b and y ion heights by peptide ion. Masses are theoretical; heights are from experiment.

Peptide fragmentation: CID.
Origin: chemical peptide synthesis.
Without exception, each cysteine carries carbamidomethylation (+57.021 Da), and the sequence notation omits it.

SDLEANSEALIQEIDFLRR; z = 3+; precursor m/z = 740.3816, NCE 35
316.150	4	b(3)
445.193	6	b(4)
516.230	4	b(5)
591.373	1	y(4)
595.338	2	y(9) 2+
630.273	2	b(6)
651.880	3	y(10) 2+
687.399	4	y(11) 2+
717.305	2	b(7)
751.920	8	y(12) 2+
795.436	22	y(13) 2+
852.457	46	y(14) 2+
887.976	100	y(15) 2+
952.497	69	y(16) 2+
1009.039	23	y(17) 2+

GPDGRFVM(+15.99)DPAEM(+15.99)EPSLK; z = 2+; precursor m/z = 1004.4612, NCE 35
444.282	24	y(4)
483.231	2	b(5)
566.763	12	y(10) 2+
573.324	2	y(5)
630.299	2	b(6)
644.785	1	b(12) 2+
720.360	7	y(6)
729.368	6	b(7)
782.824	3	b(14) 2+
831.350	2	b(15) 2+
841.400	1	y(14) 2+
849.402	3	y(7)
869.911	56	y(15) 2+
874.866	3	b(16) 2+
876.403	6	b(8)
920.439	1	y(8)
927.424	60	y(16) 2+
931.408	10	b(17) 2+
975.950	6	y(17) 2+
991.430	100	b(9)
1017.492	95	y(9)
1088.483	1	b(10)
1132.519	5	y(10)
1159.520	3	b(11)
1279.554	3	y(11)
1288.563	12	b(12)
1435.598	4	b(13)
1525.691	2	y(13)
1564.641	16	b(14)

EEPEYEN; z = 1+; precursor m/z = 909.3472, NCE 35
425.167	2	y(3)
485.188	2	b(4)
648.251	14	b(5)
651.262	100	y(5)
777.294	34	b(6)

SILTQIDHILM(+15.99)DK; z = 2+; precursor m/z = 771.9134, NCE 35
262.140	12	y(2)
314.207	10	b(3)
409.175	19	y(3)
415.255	10	b(4)
444.218	1	y(7) 2+
511.287	1	b(9) 2+
522.259	37	y(4)
543.314	6	b(5)
564.790	9	y(9) 2+
615.313	39	y(10) 2+
635.343	19	y(5)
641.347	5	b(11) 2+
656.398	9	b(6)
671.855	100	y(11) 2+
698.861	3	b(12) 2+
728.397	3	y(12) 2+
887.429	70	y(7)
908.484	20	b(8)
1000.513	65	y(8)
1021.568	45	b(9)
1128.572	23	y(9)
1134.652	44	b(10)
1229.620	30	y(10)
1281.687	17	b(11)
1342.703	10	y(11)
1396.714	19	b(12)

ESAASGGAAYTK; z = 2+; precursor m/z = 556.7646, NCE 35
217.082	5	b(2)
248.160	27	y(2)
288.119	3	b(3)
359.156	8	b(4)
377.690	4	y(8) 2+
411.224	43	y(3)
413.209	11	y(9) 2+
446.188	9	b(5)
448.727	12	y(10) 2+
482.261	28	y(4)
492.243	13	y(11) 2+
503.210	31	b(6)
610.320	23	y(6)
631.268	4	b(8)
667.341	100	y(7)
702.305	6	b(9)
754.373	93	y(8)
825.410	18	y(9)
865.369	11	b(10)
896.447	12	y(10)
966.416	11	b(11)
983.479	4	y(11)

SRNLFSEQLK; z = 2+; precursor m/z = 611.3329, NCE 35
244.140	7	b(2)
260.197	17	y(2)
358.183	7	b(3)
388.255	16	y(3)
417.709	6	b(7) 2+
471.267	17	b(4)
481.738	6	b(8) 2+
489.766	1	y(8) 2+
517.298	8	y(4)
538.280	11	b(9) 2+
567.817	6	y(9) 2+
604.330	31	y(5)
618.336	38	b(5)
705.368	19	b(6)
751.398	20	y(6)
834.410	70	b(7)
864.483	10	y(7)
962.469	100	b(8)
978.525	18	y(8)
1075.553	83	b(9)

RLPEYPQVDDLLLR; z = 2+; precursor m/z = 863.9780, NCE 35
270.192	2	b(2)
288.203	2	y(2)
401.287	2	y(3)
492.269	2	b(8) 2+
496.288	26	b(4)
514.371	82	y(4)
607.296	2	b(10) 2+
616.338	2	y(10) 2+
629.398	78	y(5)
659.351	16	b(5)
663.838	5	b(11) 2+
720.380	3	b(12) 2+
729.385	4	y(12) 2+
744.425	4	y(6)
776.922	2	b(13) 2+
785.927	2	y(13) 2+
843.493	3	y(7)
884.462	5	b(7)
971.552	2	y(8)
983.531	5	b(8)
1068.605	23	y(9)
1098.558	83	b(9)
1213.585	100	b(10)
1231.668	33	y(10)
1326.669	10	b(11)
1360.711	1	y(11)
1439.753	10	b(12)
1457.763	27	y(12)
1552.837	18	b(13)
1570.848	10	y(13)

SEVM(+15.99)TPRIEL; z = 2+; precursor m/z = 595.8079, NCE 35
217.082	15	b(2)
261.145	2	y(2)
316.150	14	b(3)
374.229	3	y(3)
409.197	1	b(7) 2+
438.236	3	y(7) 2+
463.186	17	b(4)
465.739	3	b(8) 2+
487.771	68	y(8) 2+
530.330	100	y(4)
552.292	2	y(9) 2+
564.233	29	b(5)
627.382	45	y(5)
728.430	38	y(6)
817.387	5	b(7)
875.466	38	y(7)
930.471	12	b(8)
974.534	15	y(8)
1059.514	5	b(9)

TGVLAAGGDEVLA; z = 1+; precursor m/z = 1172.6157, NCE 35
513.303	3	b(6)
570.325	2	b(7)
627.346	2	b(8)
660.320	2	y(7)
731.357	7	y(8)
742.373	9	b(9)
802.394	4	y(9)
871.416	25	b(10)
915.478	6	y(10)
970.484	100	b(11)
1083.568	90	b(12)

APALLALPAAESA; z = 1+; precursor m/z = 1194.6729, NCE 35
466.302	8	b(5)
537.340	26	b(6)
545.257	35	y(6)
650.424	100	b(7)
658.341	21	y(7)
729.378	5	y(8)
747.476	2	b(8)
818.513	12	b(9)
842.462	4	y(9)
889.551	35	b(10)
955.546	8	y(10)
1018.593	52	b(11)
1026.583	1	y(11)
1105.625	36	b(12)
1123.636	4	y(12)

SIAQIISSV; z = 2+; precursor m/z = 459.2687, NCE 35
201.123	5	b(2)
205.118	5	y(2)
272.160	2	b(3)
292.150	63	y(3)
400.219	31	b(4)
405.234	28	y(4)
513.303	33	b(5)
518.318	27	y(5)
626.387	100	b(6)
646.377	1	y(6)
713.419	5	b(7)
717.414	5	y(7)
800.451	6	b(8)